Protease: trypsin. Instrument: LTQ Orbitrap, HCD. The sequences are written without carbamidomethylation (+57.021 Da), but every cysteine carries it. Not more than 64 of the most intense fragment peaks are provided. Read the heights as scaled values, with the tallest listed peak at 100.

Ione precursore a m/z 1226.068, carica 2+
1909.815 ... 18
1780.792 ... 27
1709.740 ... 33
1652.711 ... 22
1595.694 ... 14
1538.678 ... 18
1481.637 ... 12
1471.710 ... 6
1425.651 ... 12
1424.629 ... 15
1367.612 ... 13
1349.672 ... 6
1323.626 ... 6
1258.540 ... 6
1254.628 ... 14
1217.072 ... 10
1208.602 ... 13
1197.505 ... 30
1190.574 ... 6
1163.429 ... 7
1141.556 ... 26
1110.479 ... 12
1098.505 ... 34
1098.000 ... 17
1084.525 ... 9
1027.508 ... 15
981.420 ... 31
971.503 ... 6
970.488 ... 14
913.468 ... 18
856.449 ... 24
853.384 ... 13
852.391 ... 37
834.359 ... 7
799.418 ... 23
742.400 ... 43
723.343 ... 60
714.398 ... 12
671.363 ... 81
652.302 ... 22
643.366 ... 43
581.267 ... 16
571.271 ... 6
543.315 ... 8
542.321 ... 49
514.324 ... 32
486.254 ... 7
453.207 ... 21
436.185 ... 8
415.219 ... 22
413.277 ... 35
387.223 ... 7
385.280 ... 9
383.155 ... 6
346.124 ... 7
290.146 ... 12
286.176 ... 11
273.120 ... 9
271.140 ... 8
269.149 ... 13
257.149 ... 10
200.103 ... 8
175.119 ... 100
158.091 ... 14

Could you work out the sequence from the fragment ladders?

The precursor ion at m/z 1226.068 carries charge 2+, so its neutral mass is 2450.121 Da.

y series | from C-terminus | start H2O + H+ (19.018):
y1 175.119: +156.101 = R
y2 290.146: +115.027 = D
y3 453.207: +163.061 = Y
y4 581.267: +128.060 = Q
y5 652.302: +71.035 = A
y6 723.343: +71.041 = A
y7 852.391: +129.048 = E
y8 981.420: +129.029 = E
y9 1110.479: +129.059 = E
y10 1197.505: +87.026 = S
y12 1367.612: +170.107 = a gap (could be A + V, or G + L/I, in either order)
y13 1424.629: +57.017 = G
y14 1481.637: +57.008 = G
y15 1538.678: +57.041 = G
y16 1595.694: +57.016 = G
y17 1652.711: +57.017 = G
y18 1709.740: +57.029 = G
y19 1780.792: +71.052 = A
From the last y ion to the whole peptide (MH+): 670.34 = an unassigned stretch

The b series goes from the N-terminus, and its starting value is a proton (1.007):
b2 257.149: +256.142 = a gap (could be K + Q, in either order)
b3 413.277: +156.128 = K(+28.03)
b4 542.321: +129.044 = E
b5 671.363: +129.042 = E
b6 742.400: +71.037 = A
b7 799.418: +57.018 = G
b8 856.449: +57.031 = G
b9 913.468: +57.019 = G
b10 970.488: +57.020 = G
b11 1027.508: +57.020 = G
b12 1084.525: +57.017 = G
b13 1141.556: +57.031 = G
b14 1254.628: +113.072 = L/I

Combined: (256.142 Da)K[+28.0313]EEAGGGGGGGLSEEEAAQYDR. These steps give only the mass of each gap. L is written for L/I.

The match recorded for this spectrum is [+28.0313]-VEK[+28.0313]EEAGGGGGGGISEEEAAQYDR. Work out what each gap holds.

256.142: [+28.0313]-VE, 256.142 by calculation
The peptide's calculated mass is 2450.120 Da.

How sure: probable, 90%
Peak annotations: 158.09: y1-NH3, 175.12: y1, 200.10: int AQ, 257.15: b2, 271.14: int AAQ, 273.12: y2-NH3, 286.18: int EK[+28.0313], 290.15: y2, 346.12: int SEE, 385.28: a3, 413.28: b3, 415.22: int EK[+28.0313]E, 436.19: y3-NH3, 453.21: y3, 486.25: int K[+28.0313]EEA, 514.32: a4, 542.32: b4, 571.27: b13++, 581.27: y4, 643.37: a5, 652.30: y5, 671.36: b5, 723.34: y6, 742.40: b6, 799.42: b7, 852.39: y7, 856.45: b8, 913.47: b9, 970.49: b10, 981.42: y8, 1027.51: b11, 1084.53: b12, 1098.00: y22++, 1098.51: y22++ 13C, 1110.48: y9, 1141.56: b13, 1197.51: y10, 1217.07: parent-H2O++, 1254.63: b14, 1367.61: y12, 1424.63: y13, 1481.64: y14, 1538.68: y15, 1595.69: y16, 1652.71: y17, 1709.74: y18, 1780.79: y19, 1909.82: y20